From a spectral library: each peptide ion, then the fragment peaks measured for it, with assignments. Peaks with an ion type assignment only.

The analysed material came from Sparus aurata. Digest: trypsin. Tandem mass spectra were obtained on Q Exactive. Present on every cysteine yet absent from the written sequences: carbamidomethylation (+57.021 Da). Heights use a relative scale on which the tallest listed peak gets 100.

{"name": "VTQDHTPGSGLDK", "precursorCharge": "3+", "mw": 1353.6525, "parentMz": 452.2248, "peaks": {"101.072": [22, "immonium Q"],"110.072": [73, "immonium H"],"129.103": [48, "y1-H2O"],"130.086": [33, "y1-NH3"],"147.113": [47, "y1"],"155.082": [6, "internal-PG"],"173.129": [50, "a2"],"201.123": [26, "b2"],"230.114": [10, "internal-TQ"],"239.114": [10, "internal-HT"],"244.129": [8, "y2-H2O"],"253.093": [16, "internal-DH"],"262.140": [31, "y2"],"337.179": [11, "y7²⁺"],"345.142": [9, "internal-TQD"],"354.141": [8, "internal-DHT"],"412.219": [8, "internal-PGSGL"],"432.245": [10, "y4"],"447.228": [15, "y9-H2O²⁺"],"482.200": [17, "internal-TQDH"],"504.741": [8, "y10-H2O²⁺"],"513.748": [6, "y10²⁺"],"519.279": [10, "y5"],"527.246": [21, "internal-PGSGLD"],"568.771": [18, "y11-H2O²⁺"],"576.299": [27, "y6"],"619.294": [26, "y12-H2O²⁺"],"628.299": [43, "y12²⁺"],"655.340": [11, "y7-H2O"],"673.351": [100, "y7"],"774.399": [21, "y8"],"911.455": [6, "y9"],"1026.485": [7, "y10"]}}
Confidence in the match: 99%

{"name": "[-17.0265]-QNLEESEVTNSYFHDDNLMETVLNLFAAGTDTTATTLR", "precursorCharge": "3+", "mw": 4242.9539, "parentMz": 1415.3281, "peaks": {"311.171": [6, "a3"],"339.165": [15, "b3"],"341.219": [5, "internal-LNL"],"389.250": [17, "y3"],"468.209": [26, "b4"],"490.298": [12, "y4"],"561.335": [8, "y5"],"579.240": [7, "b5-H2O"],"597.251": [31, "b5"],"763.428": [27, "y7"],"795.314": [16, "b7-H2O"],"813.326": [8, "b7"],"878.455": [24, "y8"],"912.393": [13, "b8"],"979.502": [16, "y9"],"1013.438": [8, "b9"],"1018.517": [7, "y10-H2O"],"1036.524": [100, "y10"],"1051.433": [7, "b18-NH3²⁺"],"1059.949": [13, "b18²⁺"],"1107.562": [67, "y11"],"1160.590": [11, "y12-H2O"],"1178.600": [56, "y12"],"1325.670": [72, "y13"],"1438.750": [9, "y14"],"1460.149": [12, "b25²⁺"],"1552.796": [14, "y15"],"1553.803": [17, "y15 iso1"],"1665.875": [23, "y16"],"2118.880": [17, "b18"]}}
Confidence in the match: 99%

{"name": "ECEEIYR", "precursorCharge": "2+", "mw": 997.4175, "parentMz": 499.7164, "peaks": {"84.045": [62, "immonium E-H2O"],"86.097": [32, "immonium L/I"],"102.055": [61, "a1"],"112.087": [5, "immonium R-NH3"],"133.043": [8, "immonium C(cam)"],"136.076": [20, "immonium Y"],"158.092": [8, "y1-NH3"],"175.119": [62, "y1"],"231.098": [4, "internal-EE-CO"],"241.082": [12, "internal-EE-H2O"],"259.092": [25, "internal-EE"],"262.086": [7, "a2"],"272.070": [63, "b2-H2O"],"290.080": [16, "b2"],"321.155": [20, "y2-NH3"],"338.182": [100, "y2"],"401.112": [20, "b3-H2O"],"451.266": [57, "y3"],"530.154": [5, "b4-H2O"],"562.298": [11, "y4-H2O"],"580.308": [65, "y4"],"691.341": [15, "y5-H2O"],"709.351": [52, "y5"]}}
Confidence in the match: 99%